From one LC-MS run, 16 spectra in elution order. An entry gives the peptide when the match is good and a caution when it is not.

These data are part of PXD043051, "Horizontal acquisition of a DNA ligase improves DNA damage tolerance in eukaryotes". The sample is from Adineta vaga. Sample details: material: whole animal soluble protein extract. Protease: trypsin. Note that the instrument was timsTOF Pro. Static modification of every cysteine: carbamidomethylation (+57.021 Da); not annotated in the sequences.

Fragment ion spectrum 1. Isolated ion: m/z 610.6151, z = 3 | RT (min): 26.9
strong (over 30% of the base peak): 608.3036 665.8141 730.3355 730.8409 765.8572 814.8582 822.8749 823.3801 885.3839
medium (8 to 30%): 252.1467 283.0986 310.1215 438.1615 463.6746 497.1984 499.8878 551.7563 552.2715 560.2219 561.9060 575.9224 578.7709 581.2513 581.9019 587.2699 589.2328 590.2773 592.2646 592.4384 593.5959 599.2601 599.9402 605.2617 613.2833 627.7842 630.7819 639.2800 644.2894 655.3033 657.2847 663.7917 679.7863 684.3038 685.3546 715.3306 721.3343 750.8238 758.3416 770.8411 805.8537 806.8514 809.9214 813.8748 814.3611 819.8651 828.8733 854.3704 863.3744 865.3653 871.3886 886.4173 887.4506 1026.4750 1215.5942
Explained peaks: 551.7563 [y(8)++]; 1215.5942 [y(9) +L]; 608.3036 [y(9)++]; 665.8141 [y(10)++ +D]; 730.3355 [y(11)++ +E]; 765.8572 [y(12)++ +A]; 822.8749 [y(13)++ +N]; 721.3343 [y(11)-H2O++]; 813.8748 [y(13)-H2O++]; 814.3611 [y(13)-NH3++]; 871.3886 [y(14)-NH3++]; 730.8409 [y(11)++ isotope]; 814.8582 [y(13)-NH3++ isotope]; 823.3801 [y(13)++ isotope]
Candidate: ANNAEDLSEHREWMK (fairly high)
Molecular formula: C76H116N24O27S; Calculated mass: 1828.8162 Da; Bond coverage: 6 of 14; Residues the ladder does not order: A1-N2, S8-K15

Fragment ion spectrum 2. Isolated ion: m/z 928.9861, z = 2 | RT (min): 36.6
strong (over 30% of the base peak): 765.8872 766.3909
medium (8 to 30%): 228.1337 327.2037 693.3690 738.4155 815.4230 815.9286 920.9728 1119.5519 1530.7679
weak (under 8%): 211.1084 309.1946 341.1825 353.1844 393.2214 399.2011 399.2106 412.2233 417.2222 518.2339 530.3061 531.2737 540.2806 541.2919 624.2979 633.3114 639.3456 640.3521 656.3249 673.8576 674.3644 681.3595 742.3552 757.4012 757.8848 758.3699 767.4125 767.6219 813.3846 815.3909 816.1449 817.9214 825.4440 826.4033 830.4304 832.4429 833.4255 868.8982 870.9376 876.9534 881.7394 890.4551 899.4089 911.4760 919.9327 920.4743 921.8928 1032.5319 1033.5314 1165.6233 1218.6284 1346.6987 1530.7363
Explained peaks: 417.2222 [y(3) +QNR]; 1218.6284 [y(10)]; 1346.6987 [y(12) +GA]; 1530.7679 [y(14) +PS]; 765.8872 [y(14)++]; 815.4230 [y(15)++ +V]; 228.1337 [b(2) +VQ]; 327.2037 [b(3) +V]; 639.3456 [b(7)]; 399.2106 [y(3)-H2O]; 870.9376 [y(16)-NH3++]; 211.1084 [b(2)-NH3]; 309.1946 [b(3)-H2O]; 833.4255 [b(16)-NH3++]; 920.4743 [precursor-NH3++]; 341.1825 [VPSG internal]; 412.2233 [QVPS internal]; 766.3909 [y(14)++ isotope]; 815.9286 [y(15)++ isotope]; 920.9728 [precursor-NH3++ isotope]
Candidate: VQVPSGAISTTHYVQNR (fairly high)
Molecular formula: C80H129N25O26; Calculated mass: 1855.9541 Da; Bond coverage: 5 of 16; Protein match: Uncharacterized protein (EDS130_LOCUS35121, A0A816CDI1); Residues the ladder does not order: V1-Q2, P4-S5, G6-A7, I8-V14, Q15-R17

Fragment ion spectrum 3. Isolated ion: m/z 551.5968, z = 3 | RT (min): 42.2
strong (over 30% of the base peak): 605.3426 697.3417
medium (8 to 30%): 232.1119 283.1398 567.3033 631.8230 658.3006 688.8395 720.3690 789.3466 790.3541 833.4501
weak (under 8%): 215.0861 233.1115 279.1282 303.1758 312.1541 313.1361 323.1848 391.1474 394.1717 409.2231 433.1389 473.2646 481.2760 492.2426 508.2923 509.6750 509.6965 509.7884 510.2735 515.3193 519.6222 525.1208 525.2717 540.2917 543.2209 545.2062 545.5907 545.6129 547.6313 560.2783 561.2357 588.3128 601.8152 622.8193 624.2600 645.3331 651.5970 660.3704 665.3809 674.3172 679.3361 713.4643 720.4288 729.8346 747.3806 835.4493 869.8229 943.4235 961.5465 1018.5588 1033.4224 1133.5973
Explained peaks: 409.2231 [y(3) +AYR]; 508.2923 [y(4) +V]; 605.3426 [y(5) +P]; 303.1758 [y(5)++]; 720.3690 [y(6) +D]; 833.4501 [y(7) +L]; 961.5465 [y(8) +K]; 481.2760 [y(8)++]; 1018.5588 [y(9) +G]; 509.7884 [y(9)++]; 1133.5973 [y(10) +D]; 567.3033 [y(10)++]; 631.8230 [y(11)++ +E]; 697.3417 [y(12)++ +M]; 391.1474 [b(3) +CVM]; 658.3006 [b(12)++]; 588.3128 [y(5)-NH3]; 622.8193 [y(11)-H2O++]; 688.8395 [y(12)-NH3++]; 232.1119 [a(2)]; 545.5907 [precursor-H2O+++]; 312.1541 [DPV internal]; 433.1389 [MEDG internal]
Candidate: CVMEDGKLDPVAYR (high)
Molecular formula: C70H113N19O23S2; Calculated mass: 1651.7698 Da; Bond coverage: 11 of 13; Residues the ladder does not order: C1-V2, Y13-R14

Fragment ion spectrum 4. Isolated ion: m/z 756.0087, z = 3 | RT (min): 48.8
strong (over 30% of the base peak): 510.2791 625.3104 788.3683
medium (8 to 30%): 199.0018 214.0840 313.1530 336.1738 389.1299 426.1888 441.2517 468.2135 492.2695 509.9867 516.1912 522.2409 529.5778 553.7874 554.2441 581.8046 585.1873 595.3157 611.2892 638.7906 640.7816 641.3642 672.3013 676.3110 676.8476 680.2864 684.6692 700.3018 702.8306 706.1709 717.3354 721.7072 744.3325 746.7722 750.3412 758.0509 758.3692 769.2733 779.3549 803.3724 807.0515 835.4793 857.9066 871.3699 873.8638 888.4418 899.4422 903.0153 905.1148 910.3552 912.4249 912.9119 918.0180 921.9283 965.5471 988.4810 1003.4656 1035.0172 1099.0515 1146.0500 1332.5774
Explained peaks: 510.2791 [y(4)]; 625.3104 [y(5) +D]; 313.1530 [y(5)++]; 788.3683 [y(6) +Y]; 988.4810 [y(8) +TV]; 700.3018 [b(6)]; 492.2695 [y(4)-H2O]; 912.4249 [y(15)-H2O++]; 912.9119 [y(15)-NH3++]; 750.3412 [precursor-NH3+++]; 389.1299 [DDGT internal]
Candidate: GGFYQFYKDDGTVYDPHTR (fairly high)
Molecular formula: C104H140N26O32; Calculated mass: 2265.0127 Da; Bond coverage: 5 of 18; Residues the ladder does not order: G1-F6, Y7-G11, T12-V13, P16-R19

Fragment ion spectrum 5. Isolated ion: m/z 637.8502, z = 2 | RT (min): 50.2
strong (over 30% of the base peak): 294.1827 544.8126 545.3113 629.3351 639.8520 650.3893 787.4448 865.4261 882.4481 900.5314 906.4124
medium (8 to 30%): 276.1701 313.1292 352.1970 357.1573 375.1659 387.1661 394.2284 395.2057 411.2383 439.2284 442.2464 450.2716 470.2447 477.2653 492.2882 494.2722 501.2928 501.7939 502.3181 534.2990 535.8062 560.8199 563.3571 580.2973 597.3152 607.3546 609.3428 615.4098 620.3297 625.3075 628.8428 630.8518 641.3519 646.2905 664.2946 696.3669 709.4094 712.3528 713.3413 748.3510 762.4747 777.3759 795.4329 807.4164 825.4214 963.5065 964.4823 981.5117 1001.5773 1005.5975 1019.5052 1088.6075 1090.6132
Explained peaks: 294.1827 [y(2) +FK]; 450.2716 [y(4) +GV]; 563.3571 [y(5) +L]; 650.3893 [y(6) +S]; 787.4448 [y(7) +H]; 394.2284 [y(7)++]; 900.5314 [y(8) +L]; 1001.5773 [y(9) +T]; 501.2928 [y(9)++]; 1088.6075 [y(10) +S]; 544.8126 [y(10)++]; 375.1659 [b(3) +WST]; 625.3075 [b(5) +LH]; 712.3528 [b(6) +S]; 825.4214 [b(7) +L]; 882.4481 [b(8) +G]; 981.5117 [b(9) +V]; 276.1701 [y(2)-H2O]; 492.2882 [y(9)-H2O++]; 535.8062 [y(10)-H2O++]; 357.1573 [b(3)-H2O]; 470.2447 [b(4)-H2O]; 807.4164 [b(7)-H2O]; 963.5065 [b(9)-H2O]; 597.3152 [a(5)]; 628.8428 [precursor-H2O++]; 629.3351 [precursor-NH3++]; 352.1970 [TLH internal]; 395.2057 [HSLG internal]; 439.2284 [STLH internal]; 545.3113 [y(10)++ isotope]
Candidate: WSTLHSLGVFK (high)
Molecular formula: C61H91N15O15; Calculated mass: 1273.6819 Da; Bond coverage: 9 of 10; Protein match: Vitellogenin domain-containing protein (EDS130_LOCUS8347, A0A813XL42); Residues the ladder does not order: F10-K11

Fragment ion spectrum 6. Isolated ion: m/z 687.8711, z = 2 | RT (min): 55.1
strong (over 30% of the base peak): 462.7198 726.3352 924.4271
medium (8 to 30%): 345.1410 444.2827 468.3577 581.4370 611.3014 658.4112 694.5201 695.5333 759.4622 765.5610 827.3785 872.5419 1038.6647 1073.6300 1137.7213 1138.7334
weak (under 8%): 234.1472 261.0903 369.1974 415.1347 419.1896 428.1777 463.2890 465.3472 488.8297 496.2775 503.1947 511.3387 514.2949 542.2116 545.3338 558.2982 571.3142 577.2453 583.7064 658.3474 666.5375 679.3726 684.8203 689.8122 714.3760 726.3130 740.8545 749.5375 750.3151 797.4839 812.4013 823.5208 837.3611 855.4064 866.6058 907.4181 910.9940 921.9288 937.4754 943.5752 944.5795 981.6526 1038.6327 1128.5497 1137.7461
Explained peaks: 234.1472 [y(2) +SK]; 444.2827 [y(4) +PI]; 545.3338 [y(5) +T]; 658.4112 [y(6) +I]; 759.4622 [y(7) +T]; 872.5419 [y(8) +L]; 943.5752 [y(9) +A]; 503.1947 [b(5)]; 463.2890 [y(9)-H2O++]; 415.1347 [b(4)-NH3]; 812.4013 [b(8)-H2O]
Candidate: NGMEALTITPISK (fairly high)
Molecular formula: C59H103N15O20S; Calculated mass: 1373.7225 Da; Bond coverage: 7 of 12; Residues the ladder does not order: N1-E4, P10-I11, S12-K13
Probable second peptide in the scan: KLLILLATDGVPTDNQGHR, charge 3, m/z 687.72; its peaks: 369.1974 [y(3)]; 468.3577 [b(4)]; 581.4370 [b(5)]; 611.3014 [y(5)]; 694.5201 [b(6)]; 765.5610 [b(7)]; 827.3785 [y(7)]; 866.6058 [b(8)]; 924.4271 [y(8)]; 1038.6647 [b(10)]; 1137.7213 [b(11)]

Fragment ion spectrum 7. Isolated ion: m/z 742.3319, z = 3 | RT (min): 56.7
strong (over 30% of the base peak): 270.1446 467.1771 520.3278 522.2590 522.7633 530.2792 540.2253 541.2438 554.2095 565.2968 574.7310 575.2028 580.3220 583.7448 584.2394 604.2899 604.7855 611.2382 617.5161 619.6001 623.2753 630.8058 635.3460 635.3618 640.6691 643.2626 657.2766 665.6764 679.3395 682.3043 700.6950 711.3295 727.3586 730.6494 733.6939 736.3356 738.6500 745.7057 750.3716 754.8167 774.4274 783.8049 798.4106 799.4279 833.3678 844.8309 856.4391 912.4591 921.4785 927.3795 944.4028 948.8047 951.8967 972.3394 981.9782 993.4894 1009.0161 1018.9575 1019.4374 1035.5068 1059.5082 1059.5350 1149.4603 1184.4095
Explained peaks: 520.3278 [y(4)]; 635.3460 [y(5) +D]; 798.4106 [y(6) +Y]; 912.4591 [y(7) +N]; 1059.5350 [y(8) +F]; 530.2792 [y(8)++]; 1018.9575 [y(17)++]; 833.3678 [b(8)]; 1019.4374 [b(10) +EG]; 583.7448 [b(11)++ +M[+15.9949]]; 657.2766 [b(12)++ +F]; 944.4028 [b(9)-H2O]; 1149.4603 [b(11)-NH3]; 574.7310 [b(11)-H2O++]; 844.8309 [b(15)-NH3++]; 736.3356 [precursor-H2O+++]
Candidate: STNTKDDAEGM[+15.9949]FNYDVFVR (fairly high)
Molecular formula: C95H141N25O35S; Calculated mass: 2223.9743 Da; Bond coverage: 8 of 18; Residues the ladder does not order: S1-T2, N3-A8, E9-G10, V16-R19

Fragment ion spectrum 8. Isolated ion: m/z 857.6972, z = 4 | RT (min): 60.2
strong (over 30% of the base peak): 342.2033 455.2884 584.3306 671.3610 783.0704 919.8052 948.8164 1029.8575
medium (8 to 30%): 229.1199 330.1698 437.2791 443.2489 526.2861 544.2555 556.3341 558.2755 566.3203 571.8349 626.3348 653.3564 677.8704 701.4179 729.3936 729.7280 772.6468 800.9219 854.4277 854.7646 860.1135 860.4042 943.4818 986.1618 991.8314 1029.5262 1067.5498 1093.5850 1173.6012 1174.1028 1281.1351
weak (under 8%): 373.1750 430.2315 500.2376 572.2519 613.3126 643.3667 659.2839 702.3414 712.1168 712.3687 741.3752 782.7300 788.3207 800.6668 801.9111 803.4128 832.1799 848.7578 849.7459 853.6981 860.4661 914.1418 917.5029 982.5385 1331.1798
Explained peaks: 701.4179 [y(7)]; 571.8349 [y(11)++]; 677.8704 [y(13)++ +PD]; 803.4128 [y(15)++ +NH]; 1093.5850 [y(20)++]; 729.3936 [y(20)+++]; 1173.6012 [y(21)++ +C]; 782.7300 [y(21)+++]; 1281.1351 [y(23)++ +SQ]; 854.4277 [y(23)+++]; 919.8052 [y(25)+++ +PV]; 948.8164 [y(26)+++ +S]; 991.8314 [y(27)+++ +E]; 1029.5262 [y(28)+++ +L]; 800.6668 [y(29)++++ +L]; 229.1199 [b(2) +EV]; 342.2033 [b(3) +L]; 455.2884 [b(4) +L]; 584.3306 [b(5) +E]; 671.3610 [b(6) +S]; 437.2791 [b(4)-H2O]; 566.3203 [b(5)-H2O]; 653.3564 [b(6)-H2O]; 556.3341 [a(5)]; 643.3667 [a(6)]; 443.2489 [LLES internal]; 572.2519 [PVSQC internal]; 729.7280 [y(20)+++ isotope]; 800.9219 [y(29)++++ isotope]; 1029.8575 [y(28)+++ isotope]; 1174.1028 [y(21)++ isotope]
Candidate: EVLLESPVSQCPQELLNHPDAQNKPGTVVTK (fairly high)
Molecular formula: C148H243N41O50S; Calculated mass: 3426.7453 Da; Bond coverage: 12 of 30; Residues the ladder does not order: E1-V2, P7-V8, S9-Q10, P12-L16, N17-H18, P19-D20, A21-K24, P25-K31

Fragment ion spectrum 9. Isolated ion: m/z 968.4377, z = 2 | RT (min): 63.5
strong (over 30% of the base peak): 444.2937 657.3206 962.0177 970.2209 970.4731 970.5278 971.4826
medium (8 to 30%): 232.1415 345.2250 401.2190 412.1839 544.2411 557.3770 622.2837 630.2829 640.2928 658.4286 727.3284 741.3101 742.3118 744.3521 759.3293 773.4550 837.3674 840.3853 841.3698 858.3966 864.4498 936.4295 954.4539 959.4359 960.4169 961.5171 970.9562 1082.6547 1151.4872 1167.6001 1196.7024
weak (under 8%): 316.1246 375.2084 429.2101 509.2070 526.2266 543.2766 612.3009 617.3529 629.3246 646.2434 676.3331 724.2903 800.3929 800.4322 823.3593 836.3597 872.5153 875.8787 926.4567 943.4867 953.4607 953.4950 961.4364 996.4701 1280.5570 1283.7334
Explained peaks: 375.2084 [y(3) +MPK]; 676.3331 [y(6) +TAE]; 836.3597 [y(7) +C]; 1151.4872 [y(9) +WE]; 316.1246 [b(4)]; 429.2101 [b(5) +I]; 544.2411 [b(6) +D]; 657.3206 [b(7) +I]; 412.1839 [b(5)-NH3]; 526.2266 [b(6)-H2O]; 640.2928 [b(7)-NH3]; 953.4607 [b(9)-H2O]; 629.3246 [a(7)]; 959.4359 [precursor-H2O++]
Candidate: GSNGIDIQWECTAEMPK (fairly high)
Molecular formula: C81H126N22O29S2; Calculated mass: 1934.8502 Da; Bond coverage: 8 of 16; Residues the ladder does not order: G1-G4, W9-E10, T12-E14, M15-K17

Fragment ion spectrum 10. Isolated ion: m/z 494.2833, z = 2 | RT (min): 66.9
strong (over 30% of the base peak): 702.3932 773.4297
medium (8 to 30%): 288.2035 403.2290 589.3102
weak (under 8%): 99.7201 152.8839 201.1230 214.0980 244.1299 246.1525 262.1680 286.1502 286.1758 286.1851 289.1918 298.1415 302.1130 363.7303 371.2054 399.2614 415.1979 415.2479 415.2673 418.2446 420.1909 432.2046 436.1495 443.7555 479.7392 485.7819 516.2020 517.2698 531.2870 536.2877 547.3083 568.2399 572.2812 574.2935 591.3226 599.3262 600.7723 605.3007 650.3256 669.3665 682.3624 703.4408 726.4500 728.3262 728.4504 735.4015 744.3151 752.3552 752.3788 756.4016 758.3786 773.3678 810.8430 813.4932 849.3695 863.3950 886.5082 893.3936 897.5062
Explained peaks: 288.2035 [y(2) +LR]; 403.2290 [y(3) +D]; 589.3102 [y(4) +W]; 702.3932 [y(5) +L]; 773.4297 [y(6) +A]; 886.5082 [y(7) +L]; 443.7555 [y(7)++]; 286.1758 [b(3) +TLA]; 399.2614 [b(4) +L]; 572.2812 [y(4)-NH3]; 286.1502 [y(4)-H2O++]; 756.4016 [y(6)-NH3]; 682.3624 [b(6)-H2O]; 302.1130 [WD internal]; 371.2054 [ALW internal]; 415.1979 [LWD internal]
Candidate: TLALWDLR (high)
Molecular formula: C46H74N12O12; Calculated mass: 986.5549 Da; Bond coverage: 6 of 7; Residues the ladder does not order: L7-R8

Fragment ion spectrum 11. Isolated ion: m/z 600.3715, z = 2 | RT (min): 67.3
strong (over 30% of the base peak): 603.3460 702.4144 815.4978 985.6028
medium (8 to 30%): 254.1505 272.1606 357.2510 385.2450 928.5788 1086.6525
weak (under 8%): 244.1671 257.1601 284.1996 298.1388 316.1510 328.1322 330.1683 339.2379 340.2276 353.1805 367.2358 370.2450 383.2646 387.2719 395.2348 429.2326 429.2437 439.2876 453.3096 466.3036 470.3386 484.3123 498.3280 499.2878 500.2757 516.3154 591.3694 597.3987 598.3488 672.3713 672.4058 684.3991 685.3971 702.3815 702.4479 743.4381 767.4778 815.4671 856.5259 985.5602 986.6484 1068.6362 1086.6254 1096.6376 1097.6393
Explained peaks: 387.2719 [y(3) +IVR]; 516.3154 [y(4) +E]; 603.3460 [y(5) +S]; 815.4978 [y(7) +VI]; 928.5788 [y(8) +L]; 985.6028 [y(9) +G]; 1086.6525 [y(10) +T]; 272.1606 [b(3) +LTG]; 385.2450 [b(4) +L]; 484.3123 [b(5) +V]; 597.3987 [b(6) +I]; 257.1601 [y(2)-NH3]; 370.2450 [y(3)-NH3]; 499.2878 [y(4)-NH3]; 1068.6362 [y(10)-H2O]; 254.1505 [b(3)-H2O]; 367.2358 [b(4)-H2O]; 466.3036 [b(5)-H2O]; 244.1671 [a(3)]; 357.2510 [a(4)]; 591.3694 [precursor-H2O++]; 330.1683 [ISE internal]; 383.2646 [GLVI internal]; 429.2326 [VISE internal]
Candidate: LTGLVISEIVR (high)
Molecular formula: C54H98N14O16; Calculated mass: 1198.7285 Da; Bond coverage: 8 of 10; Residues the ladder does not order: I9-R11

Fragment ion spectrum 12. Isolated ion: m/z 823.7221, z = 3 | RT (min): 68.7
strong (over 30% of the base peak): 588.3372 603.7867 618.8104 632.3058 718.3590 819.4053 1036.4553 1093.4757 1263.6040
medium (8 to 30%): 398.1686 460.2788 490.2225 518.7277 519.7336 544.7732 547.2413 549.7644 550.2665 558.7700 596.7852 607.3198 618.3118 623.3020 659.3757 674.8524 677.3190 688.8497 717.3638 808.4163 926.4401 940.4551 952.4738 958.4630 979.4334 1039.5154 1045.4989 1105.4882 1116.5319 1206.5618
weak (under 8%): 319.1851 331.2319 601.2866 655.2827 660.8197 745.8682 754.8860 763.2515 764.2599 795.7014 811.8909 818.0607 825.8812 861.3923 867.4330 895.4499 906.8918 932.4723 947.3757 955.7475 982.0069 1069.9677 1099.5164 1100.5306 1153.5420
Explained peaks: 331.2319 [y(3) +AIK]; 460.2788 [y(4) +E]; 588.3372 [y(5) +Q]; 659.3757 [y(6) +A]; 819.4053 [y(7) +C]; 979.4334 [y(8) +C]; 490.2225 [y(8)++]; 1036.4553 [y(9) +G]; 518.7277 [y(9)++]; 1093.4757 [y(10) +G]; 547.2413 [y(10)++]; 1206.5618 [y(11) +I]; 603.7867 [y(11)++]; 677.3190 [y(12)++ +F]; 1153.5420 [y(22)++]; 958.4630 [b(9)]; 1045.4989 [b(10) +S]; 1116.5319 [b(11) +A]; 558.7700 [b(11)++]; 1263.6040 [b(12) +F]; 632.3058 [b(12)++]; 688.8497 [b(13)++ +I]; 717.3638 [b(14)++ +G]; 745.8682 [b(15)++ +G]; 825.8812 [b(16)++ +C]; 1069.9677 [b(20)++]; 1105.4882 [b(21)++ +A]; 940.4551 [b(9)-H2O]; 549.7644 [b(11)-H2O++]; 623.3020 [b(12)-H2O++]
Candidate: YGASELHSISAFIGGCCAQEAIK (high)
Molecular formula: C106H165N29O35S2; Calculated mass: 2468.1464 Da; Bond coverage: 14 of 22; Residues the ladder does not order: G2-I9, I22-K23

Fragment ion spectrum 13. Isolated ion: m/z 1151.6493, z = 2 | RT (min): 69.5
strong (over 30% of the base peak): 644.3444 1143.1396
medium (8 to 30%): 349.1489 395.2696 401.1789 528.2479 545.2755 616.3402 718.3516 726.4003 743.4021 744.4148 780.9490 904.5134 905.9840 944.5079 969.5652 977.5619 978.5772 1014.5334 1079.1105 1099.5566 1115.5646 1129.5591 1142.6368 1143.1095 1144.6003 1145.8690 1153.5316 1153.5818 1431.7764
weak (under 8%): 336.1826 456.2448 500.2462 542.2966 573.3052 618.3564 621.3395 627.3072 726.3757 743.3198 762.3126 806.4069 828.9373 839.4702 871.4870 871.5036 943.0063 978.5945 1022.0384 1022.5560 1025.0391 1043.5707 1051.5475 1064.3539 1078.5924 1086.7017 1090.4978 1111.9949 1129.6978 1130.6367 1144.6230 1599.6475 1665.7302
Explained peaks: 1431.7764 [y(14)]; 977.5619 [y(19)++]; 349.1489 [b(3) +QGY]; 545.2755 [b(5) +PV]; 644.3444 [b(6) +V]; 743.4021 [b(7) +V]; 871.5036 [b(8) +K]; 1022.0384 [b(20)++]; 1078.5924 [b(21)++ +I]; 1079.1105 [y(21)-NH3++]; 528.2479 [b(5)-NH3]; 627.3072 [b(6)-NH3]; 726.3757 [b(7)-NH3]; 905.9840 [b(18)-H2O++]; 616.3402 [a(6)]; 1142.6368 [precursor-H2O++]; 1143.1396 [precursor-NH3++]
Candidate: QGYPVVVKPTLGCATSGLTLIK (fairly high)
Molecular formula: C104H176N26O30S; Calculated mass: 2301.2766 Da; Bond coverage: 7 of 21; Residues the ladder does not order: Q1-Y3, P4-V5, P9-L20

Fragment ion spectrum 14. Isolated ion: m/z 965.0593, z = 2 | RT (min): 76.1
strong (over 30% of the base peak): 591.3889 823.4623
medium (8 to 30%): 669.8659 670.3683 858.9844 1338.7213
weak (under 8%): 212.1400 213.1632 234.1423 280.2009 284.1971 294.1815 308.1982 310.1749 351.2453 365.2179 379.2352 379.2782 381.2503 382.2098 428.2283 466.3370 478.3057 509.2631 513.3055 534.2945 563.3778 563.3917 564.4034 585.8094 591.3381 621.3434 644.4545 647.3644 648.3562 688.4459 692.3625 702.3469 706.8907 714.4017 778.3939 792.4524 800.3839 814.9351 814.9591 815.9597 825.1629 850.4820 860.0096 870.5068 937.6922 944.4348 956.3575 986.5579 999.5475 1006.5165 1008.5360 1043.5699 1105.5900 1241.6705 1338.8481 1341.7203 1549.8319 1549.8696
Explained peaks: 234.1423 [y(2) +SK]; 534.2945 [y(5) +SNV]; 647.3644 [y(6) +I]; 986.5579 [y(9) +PLE]; 1043.5699 [y(10) +G]; 1241.6705 [y(12) +PT]; 621.3434 [y(12)++]; 1338.7213 [y(13) +P]; 669.8659 [y(13)++]; 823.4623 [y(16)++ +PPL]; 858.9844 [y(17)++ +A]; 213.1632 [b(2) +VI]; 284.1971 [b(3) +A]; 381.2503 [b(4) +P]; 478.3057 [b(5) +P]; 591.3889 [b(6) +L]; 688.4459 [b(7) +P]; 814.9591 [y(16)-NH3++]; 850.4820 [y(17)-NH3++]; 563.3917 [a(6)]; 308.1982 [PPL internal]; 379.2352 [IAPP internal]; 670.3683 [y(13)++ isotope]
Candidate: VIAPPLPPTGPLEISNVSK (fairly high)
Molecular formula: C89H149N21O26; Calculated mass: 1928.0983 Da; Bond coverage: 11 of 18; Residues the ladder does not order: V1-I2, P8-T9, P11-E13, S15-V17, S18-K19

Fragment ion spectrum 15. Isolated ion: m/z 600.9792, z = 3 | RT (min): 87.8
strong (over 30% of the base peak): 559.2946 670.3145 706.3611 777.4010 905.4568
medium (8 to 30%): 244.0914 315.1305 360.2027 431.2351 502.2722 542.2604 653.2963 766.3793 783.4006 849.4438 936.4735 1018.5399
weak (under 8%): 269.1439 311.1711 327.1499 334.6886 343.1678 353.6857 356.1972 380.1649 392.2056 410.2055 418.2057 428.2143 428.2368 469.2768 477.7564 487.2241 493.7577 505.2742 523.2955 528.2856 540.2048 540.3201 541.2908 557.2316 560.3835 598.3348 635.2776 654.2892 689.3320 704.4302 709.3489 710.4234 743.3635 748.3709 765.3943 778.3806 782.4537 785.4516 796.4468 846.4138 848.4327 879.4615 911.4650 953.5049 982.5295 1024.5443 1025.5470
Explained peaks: 360.2027 [y(3) +GQR]; 431.2351 [y(4) +A]; 502.2722 [y(5) +A]; 559.2946 [y(6) +G]; 706.3611 [y(7) +F]; 353.6857 [y(7)++]; 777.4010 [y(8) +A]; 848.4327 [y(9) +A]; 905.4568 [y(10) +G]; 1018.5399 [y(11) +L]; 783.4006 [b(7)]; 953.5049 [b(9) +LG]; 1024.5443 [b(10) +A]; 343.1678 [y(3)-NH3]; 542.2604 [y(6)-NH3]; 689.3320 [y(7)-NH3]; 765.3943 [b(7)-H2O]; 766.3793 [b(7)-NH3]; 879.4615 [b(8)-NH3]; 936.4735 [b(9)-NH3]; 1025.5470 [b(10) isotope]
Candidate: EQALNQVLGAAFGAAGQR (medium)

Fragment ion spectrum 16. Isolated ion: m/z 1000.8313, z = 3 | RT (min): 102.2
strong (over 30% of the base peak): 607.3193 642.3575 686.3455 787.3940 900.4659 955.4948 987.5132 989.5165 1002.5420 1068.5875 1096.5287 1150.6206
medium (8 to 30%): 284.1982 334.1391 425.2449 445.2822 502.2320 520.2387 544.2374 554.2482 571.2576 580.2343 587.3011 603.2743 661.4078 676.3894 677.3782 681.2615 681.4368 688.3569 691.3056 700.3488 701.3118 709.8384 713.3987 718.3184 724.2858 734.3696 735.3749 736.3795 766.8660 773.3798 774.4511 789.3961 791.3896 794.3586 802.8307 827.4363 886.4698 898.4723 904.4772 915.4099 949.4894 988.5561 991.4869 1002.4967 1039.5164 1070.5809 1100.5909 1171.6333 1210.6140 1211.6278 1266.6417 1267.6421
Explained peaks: 686.3455 [y(6)]; 787.3940 [y(7) +T]; 900.4659 [y(8) +I]; 987.5132 [y(9) +S]; 1100.5909 [y(10) +I]; 1171.6333 [y(11) +A]; 580.2343 [b(5)]; 724.2858 [b(7) +GS]; 334.1391 [FGE internal]; 445.2822 [FLIA internal]
Candidate: TFDTDGSGNIDFGEFLIAISITAQQDPK (fairly high)
Molecular formula: C133H202N32O47; Calculated mass: 2999.4400 Da; Bond coverage: 8 of 27; Protein match: EF-hand domain-containing protein (BJG266_LOCUS30950, A0A815GY26); Residues the ladder does not order: T1-D5, G6-S7, G8-I17, A23-K28